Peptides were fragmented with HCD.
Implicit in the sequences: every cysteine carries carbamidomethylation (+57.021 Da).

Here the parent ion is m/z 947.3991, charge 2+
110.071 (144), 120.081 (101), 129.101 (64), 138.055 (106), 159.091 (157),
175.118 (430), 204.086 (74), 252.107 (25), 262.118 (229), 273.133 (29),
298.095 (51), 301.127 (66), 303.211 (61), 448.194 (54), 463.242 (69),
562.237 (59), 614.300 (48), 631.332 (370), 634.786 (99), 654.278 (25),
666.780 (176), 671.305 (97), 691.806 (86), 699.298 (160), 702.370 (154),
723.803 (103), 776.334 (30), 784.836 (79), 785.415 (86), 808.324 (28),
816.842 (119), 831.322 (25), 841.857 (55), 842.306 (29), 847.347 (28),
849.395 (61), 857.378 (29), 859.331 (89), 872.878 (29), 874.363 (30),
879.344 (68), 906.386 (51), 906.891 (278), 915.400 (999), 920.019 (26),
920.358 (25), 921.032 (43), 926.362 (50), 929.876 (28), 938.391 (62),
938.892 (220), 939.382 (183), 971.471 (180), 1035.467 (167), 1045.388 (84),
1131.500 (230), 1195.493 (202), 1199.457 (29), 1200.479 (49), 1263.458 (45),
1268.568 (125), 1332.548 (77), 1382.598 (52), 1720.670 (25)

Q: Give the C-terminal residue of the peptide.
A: Arginine (R).

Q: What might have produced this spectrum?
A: FNWNHCGEM[Oxidation]APACKR [very high, 99%]

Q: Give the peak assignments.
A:
Imm-H: 110.071
Imm-F: 120.081
Imm-W: 159.091
y1+: 175.118
NH internal: 252.107
b2+: 262.118
NW-CO internal: 273.133
HC internal: 298.095
NW internal: 301.127
y2+: 303.211
b3+: 448.194
y3+: 463.242
b4+: 562.237
y5-NH3+: 614.300
y5+: 631.332
y11-CH4SO++: 634.786
y11++: 666.780
a5+: 671.305
y12-CH4SO++: 691.806
b5+: 699.298
y6+: 702.370
y12++: 723.803
y13-CH4SO++: 784.836
y13-NH3++: 808.324
y13++: 816.842
b6-NH3+: 842.306
y7+: 849.395
b6+: 859.331
parent-CH4SO++: 915.400
parent-H2O++: 938.391
parent-NH3++: 938.892
y9-CH4SO+: 971.471
y9+: 1035.467
b8+: 1045.388
y10-CH4SO+: 1131.500
y10+: 1195.493
b10-CH4SO+: 1199.457
b10+: 1263.458
y11+: 1332.548
y12-CH4SO+: 1382.598

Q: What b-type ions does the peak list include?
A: b2, b3, b4, b5, b6, b8 and b10.

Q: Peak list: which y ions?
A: y1, y2, y3, y5, y6, y7, y9, y10, y11, y12 and y13.

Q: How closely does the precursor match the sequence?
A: Calculation gives m/z 947.4007, hence an error of -1.7 ppm.

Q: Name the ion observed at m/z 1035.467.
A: m/z 1035.467: y9+, the last 9 residues (GEMAPACKR), charge 1+.